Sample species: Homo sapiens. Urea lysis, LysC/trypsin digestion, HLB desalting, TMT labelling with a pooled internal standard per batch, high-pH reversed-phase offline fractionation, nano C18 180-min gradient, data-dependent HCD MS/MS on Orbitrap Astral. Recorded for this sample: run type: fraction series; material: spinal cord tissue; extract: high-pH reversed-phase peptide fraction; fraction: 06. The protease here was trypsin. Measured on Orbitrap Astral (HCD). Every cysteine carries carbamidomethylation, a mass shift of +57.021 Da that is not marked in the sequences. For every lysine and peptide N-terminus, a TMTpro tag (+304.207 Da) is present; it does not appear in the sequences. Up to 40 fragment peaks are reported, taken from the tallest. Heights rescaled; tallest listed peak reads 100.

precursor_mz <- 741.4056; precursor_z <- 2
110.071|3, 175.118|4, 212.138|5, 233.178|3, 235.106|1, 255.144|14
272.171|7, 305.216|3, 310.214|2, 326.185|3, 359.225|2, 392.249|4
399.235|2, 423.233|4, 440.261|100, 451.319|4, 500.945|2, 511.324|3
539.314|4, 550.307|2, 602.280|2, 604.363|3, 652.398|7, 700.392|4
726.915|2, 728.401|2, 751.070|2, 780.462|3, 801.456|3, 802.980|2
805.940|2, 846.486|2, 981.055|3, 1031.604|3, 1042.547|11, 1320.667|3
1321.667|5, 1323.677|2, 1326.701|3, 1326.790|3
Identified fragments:
440.261,y4+
255.144,y2-NH3+
1042.547,b6+
272.171,y2+
652.398,b3+
423.233,y4-NH3+
539.314,b2+
392.249,b1+
175.118,y1+
511.324,a2+
780.462,b4+
305.216,tag ion
326.185,y3-NH3+
Best hit: SFLQFDPAPR
Confidence: 0.99
Molecular formula: C63[13C]7H105N15[15N]2O18
Calculated mass: 1480.7999 Da
Mass error: -2.2 ppm
Matched intensity: 72%
Cleavages seen: 7 of 9
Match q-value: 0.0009
Observed mass: 1480.797 Da
Order not shown by the fragments: F5-D6, P7-A8